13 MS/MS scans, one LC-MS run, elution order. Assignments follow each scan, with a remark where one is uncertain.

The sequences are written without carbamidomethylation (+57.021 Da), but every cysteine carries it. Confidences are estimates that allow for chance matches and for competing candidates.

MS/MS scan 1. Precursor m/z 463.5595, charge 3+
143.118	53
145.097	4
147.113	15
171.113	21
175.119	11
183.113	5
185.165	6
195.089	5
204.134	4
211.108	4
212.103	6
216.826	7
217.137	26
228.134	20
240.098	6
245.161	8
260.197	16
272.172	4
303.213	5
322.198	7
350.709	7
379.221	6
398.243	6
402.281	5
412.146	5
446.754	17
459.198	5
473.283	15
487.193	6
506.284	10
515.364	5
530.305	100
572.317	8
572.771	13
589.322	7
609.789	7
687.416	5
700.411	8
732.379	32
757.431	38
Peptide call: AVDSFHPEPHPR
Confidence: 90%
Modifications: none
Backbone bonds with an ion: 5 of 11
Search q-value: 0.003
Protein: Dickkopf like acrosomal protein 1 (DKKL1, A0A3Q1MP85)
Observed mass: 1387.657 Da
Fragment ions:
143.118	53	a2
145.097	4	unassigned
147.113	15	unassigned
171.113	21	b2
175.119	11	y1
183.113	5	unassigned
185.165	6	unassigned
195.089	5	unassigned
204.134	4	unassigned
211.108	4	unassigned
212.103	6	unassigned
216.826	7	unassigned
217.137	26	unassigned
228.134	20	unassigned
240.098	6	unassigned
245.161	8	unassigned
260.197	16	unassigned
272.172	4	y2
303.213	5	unassigned
322.198	7	unassigned
350.709	7	unassigned
379.221	6	unassigned
398.243	6	unassigned
402.281	5	unassigned
412.146	5	unassigned
446.754	17	unassigned
459.198	5	unassigned
473.283	15	unassigned
487.193	6	DSFH internal
506.284	10	y4
515.364	5	unassigned
530.305	100	unassigned
572.317	8	unassigned
572.771	13	unassigned
589.322	7	unassigned
609.789	7	y10²⁺
687.416	5	unassigned
700.411	8	unassigned
732.379	32	y6
757.431	38	unassigned

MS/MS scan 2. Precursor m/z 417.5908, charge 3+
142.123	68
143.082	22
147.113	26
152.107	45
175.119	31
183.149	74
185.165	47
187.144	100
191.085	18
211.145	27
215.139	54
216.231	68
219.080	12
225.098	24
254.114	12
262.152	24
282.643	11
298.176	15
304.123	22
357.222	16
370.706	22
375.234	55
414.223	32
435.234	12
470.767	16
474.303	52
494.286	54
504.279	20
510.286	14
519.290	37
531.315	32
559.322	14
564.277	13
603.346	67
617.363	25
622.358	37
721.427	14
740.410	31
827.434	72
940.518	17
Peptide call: RSIHILPSSIK
Confidence: 90%
Modifications: none
Backbone bonds with an ion: 4 of 10
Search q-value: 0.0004
Protein: Leucine-rich repeat protein SHOC-2 (SHOC2, A6QLV3)
Observed mass: 1249.751 Da
Fragment ions:
142.123	68	unassigned
143.082	22	unassigned
147.113	26	y1
152.107	45	unassigned
175.119	31	unassigned
183.149	74	unassigned
185.165	47	unassigned
187.144	100	unassigned
191.085	18	unassigned
211.145	27	unassigned
215.139	54	unassigned
216.231	68	unassigned
219.080	12	unassigned
225.098	24	unassigned
254.114	12	unassigned
262.152	24	unassigned
282.643	11	unassigned
298.176	15	unassigned
304.123	22	unassigned
357.222	16	b3
370.706	22	unassigned
375.234	55	unassigned
414.223	32	unassigned
435.234	12	unassigned
470.767	16	unassigned
474.303	52	unassigned
494.286	54	b4
504.279	20	unassigned
510.286	14	unassigned
519.290	37	unassigned
531.315	32	y5
559.322	14	unassigned
564.277	13	unassigned
603.346	67	unassigned
617.363	25	unassigned
622.358	37	unassigned
721.427	14	unassigned
740.410	31	unassigned
827.434	72	unassigned
940.518	17	unassigned
Probable co-eluting peptide: LTPLSHEVISR [z=3] - y1 175.119, b2 215.139, y2 262.152, y3 375.234, y4 474.303, y5 603.346, y6 740.410, y7 827.434, y8 940.518

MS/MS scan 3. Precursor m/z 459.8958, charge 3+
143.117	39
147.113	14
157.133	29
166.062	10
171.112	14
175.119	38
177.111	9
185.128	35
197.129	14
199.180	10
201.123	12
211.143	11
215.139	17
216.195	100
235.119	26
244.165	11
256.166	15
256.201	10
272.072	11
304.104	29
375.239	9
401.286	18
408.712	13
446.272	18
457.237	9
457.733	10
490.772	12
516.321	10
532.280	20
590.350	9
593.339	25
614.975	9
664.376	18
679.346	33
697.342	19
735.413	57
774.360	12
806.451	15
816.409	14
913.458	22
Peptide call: LGMYPHFNSVGR
Confidence: 99%
Modifications: none
Backbone bonds with an ion: 6 of 11
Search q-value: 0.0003
Protein: Hyaluronidase-2 (HYAL2, Q8SQG8)
Observed mass: 1376.666 Da
Fragment ions:
143.117	39	a2
147.113	14	unassigned
157.133	29	unassigned
166.062	10	unassigned
171.112	14	b2
175.119	38	y1
177.111	9	unassigned
185.128	35	unassigned
197.129	14	unassigned
199.180	10	unassigned
201.123	12	unassigned
211.143	11	unassigned
215.139	17	unassigned
216.195	100	unassigned
235.119	26	unassigned
244.165	11	unassigned
256.166	15	unassigned
256.201	10	unassigned
272.072	11	unassigned
304.104	29	unassigned
375.239	9	unassigned
401.286	18	unassigned
408.712	13	y7²⁺
446.272	18	unassigned
457.237	9	y8²⁺
457.733	10	unassigned
490.772	12	unassigned
516.321	10	unassigned
532.280	20	y5
590.350	9	unassigned
593.339	25	unassigned
614.975	9	unassigned
664.376	18	unassigned
679.346	33	y6
697.342	19	unassigned
735.413	57	unassigned
774.360	12	unassigned
806.451	15	unassigned
816.409	14	y7
913.458	22	y8

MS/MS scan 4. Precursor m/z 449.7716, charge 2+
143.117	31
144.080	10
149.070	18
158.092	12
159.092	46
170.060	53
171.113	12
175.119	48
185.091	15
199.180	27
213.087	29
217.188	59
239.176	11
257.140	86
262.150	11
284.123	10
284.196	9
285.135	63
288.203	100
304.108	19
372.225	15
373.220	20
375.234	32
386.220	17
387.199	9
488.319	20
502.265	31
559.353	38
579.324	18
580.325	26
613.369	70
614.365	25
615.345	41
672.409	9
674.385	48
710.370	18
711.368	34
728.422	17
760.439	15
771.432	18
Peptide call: GLLLETRP
Confidence: 90%
Modifications: none
Backbone bonds with an ion: 4 of 7
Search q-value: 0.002
Protein: Alpha-ketoglutarate-dependent dioxygenase FTO (FTO, A0AAA9TZA6)
Observed mass: 897.529 Da
Fragment ions:
143.117	31	a2
144.080	10	unassigned
149.070	18	unassigned
158.092	12	unassigned
159.092	46	unassigned
170.060	53	unassigned
171.113	12	b2
175.119	48	unassigned
185.091	15	unassigned
199.180	27	unassigned
213.087	29	unassigned
217.188	59	unassigned
239.176	11	unassigned
257.140	86	unassigned
262.150	11	unassigned
284.123	10	unassigned
284.196	9	b3
285.135	63	unassigned
288.203	100	unassigned
304.108	19	unassigned
372.225	15	unassigned
373.220	20	y3
375.234	32	unassigned
386.220	17	unassigned
387.199	9	unassigned
488.319	20	unassigned
502.265	31	y4
559.353	38	unassigned
579.324	18	unassigned
580.325	26	unassigned
613.369	70	unassigned
614.365	25	unassigned
615.345	41	y5
672.409	9	unassigned
674.385	48	unassigned
710.370	18	unassigned
711.368	34	unassigned
728.422	17	y6
760.439	15	unassigned
771.432	18	unassigned
Probable co-eluting peptide: GAPDAILSR [z=2] - y1 175.119, y2 262.150, y3 375.234, y4 488.319, y5 559.353, y6 674.385, y7 771.432

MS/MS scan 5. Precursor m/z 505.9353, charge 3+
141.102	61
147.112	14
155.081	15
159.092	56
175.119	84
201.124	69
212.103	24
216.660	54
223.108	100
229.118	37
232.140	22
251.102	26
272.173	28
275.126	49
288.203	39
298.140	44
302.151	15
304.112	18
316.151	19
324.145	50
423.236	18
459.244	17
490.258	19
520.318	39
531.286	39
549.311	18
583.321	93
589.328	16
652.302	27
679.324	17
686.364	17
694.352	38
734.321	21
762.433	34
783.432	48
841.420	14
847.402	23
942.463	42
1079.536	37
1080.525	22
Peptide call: LGVTNAIISHYDGR
Confidence: 90%
Modifications: none
Backbone bonds with an ion: 5 of 13
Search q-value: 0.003
Protein: Nucleolar protein 1 (NOP2, F1N3G2)
Observed mass: 1514.784 Da
Fragment ions:
141.102	61	unassigned
147.112	14	unassigned
155.081	15	unassigned
159.092	56	unassigned
175.119	84	y1
201.124	69	unassigned
212.103	24	unassigned
216.660	54	unassigned
223.108	100	unassigned
229.118	37	unassigned
232.140	22	y2
251.102	26	unassigned
272.173	28	unassigned
275.126	49	unassigned
288.203	39	unassigned
298.140	44	unassigned
302.151	15	unassigned
304.112	18	unassigned
316.151	19	unassigned
324.145	50	y5²⁺
423.236	18	unassigned
459.244	17	unassigned
490.258	19	unassigned
520.318	39	unassigned
531.286	39	unassigned
549.311	18	unassigned
583.321	93	unassigned
589.328	16	unassigned
652.302	27	unassigned
679.324	17	unassigned
686.364	17	unassigned
694.352	38	unassigned
734.321	21	y6
762.433	34	unassigned
783.432	48	unassigned
841.420	14	unassigned
847.402	23	y7
942.463	42	y8-H2O
1079.536	37	unassigned
1080.525	22	unassigned

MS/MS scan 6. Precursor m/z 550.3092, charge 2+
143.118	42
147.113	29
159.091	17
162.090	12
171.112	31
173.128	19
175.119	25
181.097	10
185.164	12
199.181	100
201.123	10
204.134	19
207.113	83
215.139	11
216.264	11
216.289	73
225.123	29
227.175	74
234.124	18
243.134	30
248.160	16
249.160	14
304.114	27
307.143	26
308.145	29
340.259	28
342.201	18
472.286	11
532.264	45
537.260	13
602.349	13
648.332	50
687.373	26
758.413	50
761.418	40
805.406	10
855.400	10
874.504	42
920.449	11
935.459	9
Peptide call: (ac)-SLVASQSPLR
Confidence: 99%
Modifications: acetylation on the N-terminus
Backbone bonds with an ion: 5 of 9
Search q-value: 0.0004
Protein: Sterol carrier protein 2 (SCP2, P07857)
Observed mass: 1098.604 Da
Fragment ions:
143.118	42	unassigned
147.113	29	unassigned
159.091	17	unassigned
162.090	12	unassigned
171.112	31	unassigned
173.128	19	unassigned
175.119	25	y1
181.097	10	unassigned
185.164	12	unassigned
199.181	100	unassigned
201.123	10	unassigned
204.134	19	unassigned
207.113	83	unassigned
215.139	11	a2
216.264	11	unassigned
216.289	73	unassigned
225.123	29	b2-H2O
227.175	74	unassigned
234.124	18	unassigned
243.134	30	b2
248.160	16	unassigned
249.160	14	unassigned
304.114	27	unassigned
307.143	26	unassigned
308.145	29	unassigned
340.259	28	unassigned
342.201	18	b3
472.286	11	y4
532.264	45	unassigned
537.260	13	unassigned
602.349	13	unassigned
648.332	50	unassigned
687.373	26	y6
758.413	50	y7
761.418	40	unassigned
805.406	10	unassigned
855.400	10	unassigned
874.504	42	unassigned
920.449	11	unassigned
935.459	9	unassigned

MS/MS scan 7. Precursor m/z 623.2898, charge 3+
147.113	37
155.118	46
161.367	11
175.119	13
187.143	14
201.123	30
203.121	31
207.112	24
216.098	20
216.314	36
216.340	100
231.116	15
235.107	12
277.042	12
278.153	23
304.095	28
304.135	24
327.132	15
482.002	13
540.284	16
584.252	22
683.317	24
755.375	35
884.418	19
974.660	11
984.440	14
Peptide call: DLSHMVTAEESQYVMK
Confidence: 90%
Modifications: none
Backbone bonds with an ion: 7 of 15
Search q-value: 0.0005
Protein: Serpin family I member 1 (SERPINI1, E1BCA5)
Observed mass: 1866.848 Da
Fragment ions:
147.113	37	y1
155.118	46	unassigned
161.367	11	unassigned
175.119	13	unassigned
187.143	14	unassigned
201.123	30	a2
203.121	31	unassigned
207.112	24	unassigned
216.098	20	unassigned
216.314	36	unassigned
216.340	100	unassigned
231.116	15	unassigned
235.107	12	unassigned
277.042	12	unassigned
278.153	23	y2
304.095	28	unassigned
304.135	24	unassigned
327.132	15	unassigned
482.002	13	unassigned
540.284	16	y4
584.252	22	b5
683.317	24	b6
755.375	35	y6
884.418	19	y7
974.660	11	unassigned
984.440	14	b9

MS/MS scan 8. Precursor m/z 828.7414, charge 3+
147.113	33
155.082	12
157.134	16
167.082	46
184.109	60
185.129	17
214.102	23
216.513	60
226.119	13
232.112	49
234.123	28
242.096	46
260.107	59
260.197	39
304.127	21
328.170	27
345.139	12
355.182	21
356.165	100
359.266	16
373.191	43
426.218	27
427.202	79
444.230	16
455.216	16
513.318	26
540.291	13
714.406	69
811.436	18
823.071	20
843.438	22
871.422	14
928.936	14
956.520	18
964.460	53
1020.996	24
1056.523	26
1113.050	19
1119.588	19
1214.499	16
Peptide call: QMIAIADENQNHYLEPEEVLK
Confidence: 99%
Modifications: none
Backbone bonds with an ion: 13 of 20
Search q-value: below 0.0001
Protein: 45 kDa calcium-binding protein (SDF4, Q3ZBZ1)
Observed mass: 2483.202 Da
Fragment ions:
147.113	33	y1
155.082	12	unassigned
157.134	16	IA-CO internal
167.082	46	unassigned
184.109	60	unassigned
185.129	17	IA internal
214.102	23	unassigned
216.513	60	unassigned
226.119	13	unassigned
232.112	49	a2
234.123	28	unassigned
242.096	46	b2-H2O
260.107	59	b2
260.197	39	y2
304.127	21	unassigned
328.170	27	unassigned
345.139	12	unassigned
355.182	21	b3-H2O
356.165	100	b3-NH3
359.266	16	y3
373.191	43	b3
426.218	27	b4-H2O
427.202	79	b4-NH3
444.230	16	b4
455.216	16	PEEV internal
513.318	26	unassigned
540.291	13	b5-NH3
714.406	69	y6
811.436	18	unassigned
823.071	20	parent-NH3³⁺
843.438	22	y7
871.422	14	y14²⁺
928.936	14	y15²⁺
956.520	18	y8
964.460	53	y16²⁺
1020.996	24	y17²⁺
1056.523	26	y18²⁺
1113.050	19	y19²⁺
1119.588	19	y9
1214.499	16	unassigned

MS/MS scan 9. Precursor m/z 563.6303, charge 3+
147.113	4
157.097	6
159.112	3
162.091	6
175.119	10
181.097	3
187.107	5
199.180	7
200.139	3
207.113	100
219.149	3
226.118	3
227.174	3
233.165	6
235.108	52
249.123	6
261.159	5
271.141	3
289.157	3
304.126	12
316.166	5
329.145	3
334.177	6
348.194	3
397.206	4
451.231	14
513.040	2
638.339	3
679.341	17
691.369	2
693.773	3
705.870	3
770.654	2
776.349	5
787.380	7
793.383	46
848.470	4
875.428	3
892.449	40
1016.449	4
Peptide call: VSFLLLDNPTYHNR
Confidence: 90%
Modifications: none
Backbone bonds with an ion: 6 of 13
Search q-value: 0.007
Observed mass: 1687.869 Da
Fragment ions:
147.113	4	unassigned
157.097	6	unassigned
159.112	3	a2
162.091	6	unassigned
175.119	10	y1
181.097	3	unassigned
187.107	5	b2
199.180	7	unassigned
200.139	3	unassigned
207.113	100	unassigned
219.149	3	unassigned
226.118	3	unassigned
227.174	3	unassigned
233.165	6	unassigned
235.108	52	unassigned
249.123	6	unassigned
261.159	5	unassigned
271.141	3	unassigned
289.157	3	y2
304.126	12	unassigned
316.166	5	b3-H2O
329.145	3	unassigned
334.177	6	b3
348.194	3	unassigned
397.206	4	unassigned
451.231	14	unassigned
513.040	2	unassigned
638.339	3	unassigned
679.341	17	unassigned
691.369	2	unassigned
693.773	3	unassigned
705.870	3	unassigned
770.654	2	unassigned
776.349	5	unassigned
787.380	7	y6
793.383	46	unassigned
848.470	4	unassigned
875.428	3	unassigned
892.449	40	unassigned
1016.449	4	y8

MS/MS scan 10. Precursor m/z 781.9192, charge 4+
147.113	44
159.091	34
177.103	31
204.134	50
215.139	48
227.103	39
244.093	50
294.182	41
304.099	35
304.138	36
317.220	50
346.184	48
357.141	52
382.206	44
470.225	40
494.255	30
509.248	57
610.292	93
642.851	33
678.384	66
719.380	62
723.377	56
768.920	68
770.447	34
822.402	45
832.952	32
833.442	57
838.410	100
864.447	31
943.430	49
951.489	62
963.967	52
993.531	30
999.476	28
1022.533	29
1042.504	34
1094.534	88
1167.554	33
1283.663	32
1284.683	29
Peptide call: TTSHNTMGLVVVDKPPKPSLSAWPSTVFK
Confidence: 90%
Modifications: none
Backbone bonds with an ion: 7 of 28
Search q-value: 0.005
Protein: Immunoglobulin superfamily member 1 (IGSF1, A0AAA9SNC4)
Observed mass: 3123.648 Da
Fragment ions:
147.113	44	y1
159.091	34	Imm-W
177.103	31	unassigned
204.134	50	unassigned
215.139	48	unassigned
227.103	39	unassigned
244.093	50	unassigned
294.182	41	y2
304.099	35	unassigned
304.138	36	unassigned
317.220	50	unassigned
346.184	48	unassigned
357.141	52	unassigned
382.206	44	unassigned
470.225	40	unassigned
494.255	30	unassigned
509.248	57	unassigned
610.292	93	unassigned
642.851	33	unassigned
678.384	66	y6
719.380	62	unassigned
723.377	56	unassigned
768.920	68	unassigned
770.447	34	unassigned
822.402	45	unassigned
832.952	32	unassigned
833.442	57	unassigned
838.410	100	unassigned
864.447	31	y7
943.430	49	b9
951.489	62	unassigned
963.967	52	unassigned
993.531	30	b28³⁺
999.476	28	unassigned
1022.533	29	y9
1042.504	34	b10
1094.534	88	unassigned
1167.554	33	unassigned
1283.663	32	unassigned
1284.683	29	unassigned
Probable co-eluting peptide: KPGMFFNPEESELDLTYGNR [z=3] - y3 346.184, y4 509.248, y5 610.292, y6 723.377, b7 822.402, y7 838.410, y8 951.489

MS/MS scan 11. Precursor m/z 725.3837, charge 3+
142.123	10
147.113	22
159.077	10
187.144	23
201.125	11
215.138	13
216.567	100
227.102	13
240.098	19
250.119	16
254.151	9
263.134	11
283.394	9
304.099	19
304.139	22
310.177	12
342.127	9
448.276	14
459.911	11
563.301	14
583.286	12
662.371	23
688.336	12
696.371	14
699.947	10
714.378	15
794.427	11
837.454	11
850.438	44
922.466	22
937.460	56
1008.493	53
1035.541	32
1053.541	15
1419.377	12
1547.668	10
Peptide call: EQTGGKIPELLASGMVDSLTK
Confidence: 90%
Modifications: none
Backbone bonds with an ion: 8 of 20
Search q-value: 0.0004
Protein: Leukocyte elastase inhibitor (SERPINB1, Q1JPB0)
Observed mass: 2173.129 Da
Fragment ions:
142.123	10	unassigned
147.113	22	y1
159.077	10	TG internal
187.144	23	LT-CO internal
201.125	11	SL internal
215.138	13	LT internal
216.567	100	unassigned
227.102	13	PE internal
240.098	19	b2-H2O
250.119	16	unassigned
254.151	9	unassigned
263.134	11	unassigned
283.394	9	unassigned
304.099	19	unassigned
304.139	22	unassigned
310.177	12	unassigned
342.127	9	b3-NH3
448.276	14	y4
459.911	11	unassigned
563.301	14	y5
583.286	12	b6-H2O
662.371	23	y6
688.336	12	unassigned
696.371	14	b7-H2O
699.947	10	unassigned
714.378	15	b7
794.427	11	unassigned
837.454	11	unassigned
850.438	44	y8
922.466	22	b9-H2O
937.460	56	y9
1008.493	53	y10
1035.541	32	b10-H2O
1053.541	15	unassigned
1419.377	12	unassigned
1547.668	10	unassigned

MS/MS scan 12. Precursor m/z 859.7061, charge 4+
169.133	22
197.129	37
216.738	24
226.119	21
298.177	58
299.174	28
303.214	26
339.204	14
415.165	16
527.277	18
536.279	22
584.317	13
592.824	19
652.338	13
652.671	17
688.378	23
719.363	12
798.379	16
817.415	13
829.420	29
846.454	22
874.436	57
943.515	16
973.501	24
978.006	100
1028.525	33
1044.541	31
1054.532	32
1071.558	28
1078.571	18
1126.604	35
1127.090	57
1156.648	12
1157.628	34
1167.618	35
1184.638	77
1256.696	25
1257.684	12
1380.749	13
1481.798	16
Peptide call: QGLYDRLPQLPVTPGMEGAGVVIAVGEGVNDRK
Confidence: 90%
Modifications: none
Backbone bonds with an ion: 15 of 32
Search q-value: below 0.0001
Protein: Synaptic vesicle membrane protein VAT-1 homolog (VAT1, F1MUP9)
Observed mass: 3434.795 Da
Fragment ions:
169.133	22	PV-CO internal
197.129	37	PV internal
216.738	24	unassigned
226.119	21	PQ internal
298.177	58	PVT internal
299.174	28	b3
303.214	26	y2
339.204	14	LPQ internal
415.165	16	PGME internal
527.277	18	b9-H2O²⁺
536.279	22	b9²⁺
584.317	13	b10-NH3²⁺
592.824	19	b10²⁺
652.338	13	y20³⁺
652.671	17	y20³⁺ 13C
688.378	23	y6
719.363	12	unassigned
798.379	16	unassigned
817.415	13	y7
829.420	29	b7-NH3
846.454	22	b7
874.436	57	y8
943.515	16	b8
973.501	24	y9
978.006	100	y20²⁺
1028.525	33	y21²⁺
1044.541	31	y10
1054.532	32	b9-NH3
1071.558	28	b9
1078.571	18	unassigned
1126.604	35	y23²⁺
1127.090	57	unassigned
1156.648	12	a10
1157.628	34	y11
1167.618	35	b10-NH3
1184.638	77	b10
1256.696	25	y12
1257.684	12	unassigned
1380.749	13	b12
1481.798	16	b13

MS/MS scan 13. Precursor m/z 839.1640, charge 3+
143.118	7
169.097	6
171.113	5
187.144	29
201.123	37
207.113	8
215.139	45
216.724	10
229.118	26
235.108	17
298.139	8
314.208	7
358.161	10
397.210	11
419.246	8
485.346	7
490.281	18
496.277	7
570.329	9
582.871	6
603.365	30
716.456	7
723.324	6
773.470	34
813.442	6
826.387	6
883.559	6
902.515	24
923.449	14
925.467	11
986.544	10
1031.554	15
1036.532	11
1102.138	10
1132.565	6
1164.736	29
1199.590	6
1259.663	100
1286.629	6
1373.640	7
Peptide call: TLVPAEVVSENVIPALGLVEPIKK
Confidence: 60%
Not ruled out: other (confidence 40%)
Observed mass: 2514.470 Da
Fragment ions:
143.118	7	unassigned
169.097	6	unassigned
171.113	5	unassigned
187.144	29	a2
201.123	37	unassigned
207.113	8	unassigned
215.139	45	b2
216.724	10	unassigned
229.118	26	unassigned
235.108	17	unassigned
298.139	8	PAE internal
314.208	7	b3
358.161	10	unassigned
397.210	11	VPAE internal
419.246	8	unassigned
485.346	7	y4
490.281	18	unassigned
496.277	7	PAEVV internal
570.329	9	unassigned
582.871	6	y11²⁺
603.365	30	unassigned
716.456	7	unassigned
723.324	6	unassigned
773.470	34	unassigned
813.442	6	unassigned
826.387	6	unassigned
883.559	6	y8
902.515	24	unassigned
923.449	14	unassigned
925.467	11	unassigned
986.544	10	unassigned
1031.554	15	unassigned
1036.532	11	unassigned
1102.138	10	unassigned
1132.565	6	unassigned
1164.736	29	y11
1199.590	6	unassigned
1259.663	100	unassigned
1286.629	6	unassigned
1373.640	7	unassigned
Probable co-eluting peptide: YAASSYLSLTSSDWK [z=2] - b2 235.108, y8 923.449, y9 1036.532, y10 1199.590, y11 1286.629

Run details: The material is from Bos taurus. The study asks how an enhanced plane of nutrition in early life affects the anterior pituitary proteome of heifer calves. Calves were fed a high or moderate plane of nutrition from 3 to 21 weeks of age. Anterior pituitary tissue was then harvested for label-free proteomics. Recorded for this sample: material: anterior pituitary; treatment: high plane of nutrition; time: 21 weeks of age. Digestion of the proteins employed trypsin. The peptide ions were fragmented by HCD; the mass spectrometer was Q Exactive HF.